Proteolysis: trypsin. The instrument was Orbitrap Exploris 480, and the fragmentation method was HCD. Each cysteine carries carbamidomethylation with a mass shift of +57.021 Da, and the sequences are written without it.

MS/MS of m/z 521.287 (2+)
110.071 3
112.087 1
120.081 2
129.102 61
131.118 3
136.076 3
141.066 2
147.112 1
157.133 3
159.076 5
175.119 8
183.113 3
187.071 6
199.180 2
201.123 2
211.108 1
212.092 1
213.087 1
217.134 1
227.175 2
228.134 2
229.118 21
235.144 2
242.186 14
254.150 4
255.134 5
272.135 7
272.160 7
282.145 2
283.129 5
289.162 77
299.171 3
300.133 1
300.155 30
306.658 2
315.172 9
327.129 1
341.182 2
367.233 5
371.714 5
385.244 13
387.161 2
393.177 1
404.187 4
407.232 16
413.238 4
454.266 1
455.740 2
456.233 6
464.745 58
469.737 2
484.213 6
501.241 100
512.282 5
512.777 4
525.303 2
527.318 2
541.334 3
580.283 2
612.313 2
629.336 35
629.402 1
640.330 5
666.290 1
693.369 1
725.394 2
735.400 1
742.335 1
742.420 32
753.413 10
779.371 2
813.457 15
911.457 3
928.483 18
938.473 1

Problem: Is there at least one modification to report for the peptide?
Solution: Modified: yes (deamidation on N2).

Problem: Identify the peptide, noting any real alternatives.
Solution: LN(deam)ALKPDNR (0.99)

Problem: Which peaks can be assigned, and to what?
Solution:
* 501.24 = y4
* 289.16 = y2
* 464.75 = y8++
* 629.34 = y5
* 742.42 = y6
* 300.16 = b3
* 229.12 = b2
* 928.48 = y8
* 407.23 = y7++
* 813.46 = y7
* 242.19 = int LK
* 385.24 = a4
* 753.41 = b7
* 315.17 = y5++
* 175.12 = y1
* 272.16 = a3
* 272.14 = y2-NH3
* 456.23 = y8-NH3++
* 187.07 = int N(deam)A
* 484.21 = y4-NH3
* 283.13 = b3-NH3
* 512.28 = parent-H2O++
* 371.71 = y6++
* 159.08 = int N(deam)A-CO
* 413.24 = b4
* 404.19 = y3
* 512.78 = parent-NH3++
* 541.33 = b5
* 911.46 = y8-NH3
* 341.18 = int KPD
* 306.66 = y5-NH3++
* 725.39 = y6-NH3
* 455.74 = y8-H2O++
* 201.12 = a2
* 282.15 = b3-H2O
* 612.31 = y5-NH3
* 387.16 = y3-NH3
* 213.09 = int PD
* 454.27 = int LKPD
* 327.13 = int PDN
* 735.40 = b7-H2O
* 211.11 = b2-H2O
* 112.09 = imm(R-NH3)
* 212.09 = b2-NH3

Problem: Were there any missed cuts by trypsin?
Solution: None present.

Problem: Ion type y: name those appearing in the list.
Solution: y1, y2, y3, y4, y5, y6, y7 and y8.

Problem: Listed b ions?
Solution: b2, b3, b4, b5 and b7.